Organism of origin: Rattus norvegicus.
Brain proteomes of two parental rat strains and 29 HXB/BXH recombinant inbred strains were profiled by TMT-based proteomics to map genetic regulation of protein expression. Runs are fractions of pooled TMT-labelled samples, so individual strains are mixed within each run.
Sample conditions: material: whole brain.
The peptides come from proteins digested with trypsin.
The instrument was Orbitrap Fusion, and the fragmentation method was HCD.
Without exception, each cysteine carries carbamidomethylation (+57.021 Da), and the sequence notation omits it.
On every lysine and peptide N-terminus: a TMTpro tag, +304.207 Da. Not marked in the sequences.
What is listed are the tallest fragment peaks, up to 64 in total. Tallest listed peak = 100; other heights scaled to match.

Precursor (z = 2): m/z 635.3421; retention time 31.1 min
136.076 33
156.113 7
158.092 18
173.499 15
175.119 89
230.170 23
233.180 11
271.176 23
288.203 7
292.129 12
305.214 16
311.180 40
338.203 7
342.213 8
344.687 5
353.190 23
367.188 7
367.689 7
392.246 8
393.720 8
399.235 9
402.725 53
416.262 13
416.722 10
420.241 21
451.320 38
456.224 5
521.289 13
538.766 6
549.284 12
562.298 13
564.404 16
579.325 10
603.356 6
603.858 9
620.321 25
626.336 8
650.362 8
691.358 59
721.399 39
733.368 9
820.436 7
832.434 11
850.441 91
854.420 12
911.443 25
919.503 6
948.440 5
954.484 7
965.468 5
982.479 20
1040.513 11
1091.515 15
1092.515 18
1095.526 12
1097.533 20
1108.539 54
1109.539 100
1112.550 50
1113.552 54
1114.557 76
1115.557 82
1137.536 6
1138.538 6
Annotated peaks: 850.441 y8, 175.119 y1, 691.358 b4, 721.399 y7, 136.076 imm. Y, 911.443 b6, 620.321 b3, 271.176 y2-NH3, 420.241 b1, 982.479 b7, 158.092 y1-NH3, 305.214 cleaved tag, 562.298 y5-NH3, 416.262 y4, 521.289 a2, 854.420 b5, 549.284 b2, 292.129 int AYG, 832.434 y8-H2O, 579.325 y5, 416.722 y8-H2O^2, 399.235 y4-NH3, 650.362 y6, 342.213 y3-NH3, 626.336 parent-H2O^2, 392.246 a1, 288.203 y2, 954.484 a7
Interpretation: DEAAYGALR, very high
PTMs: only the fixed ones | Elemental formula: C49[13C]7H89N13[15N]2O18 | Share of listed intensity explained: 43% | Backbone bonds with an ion: 8 of 8 | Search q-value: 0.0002 | Observed mass: 1268.670 Da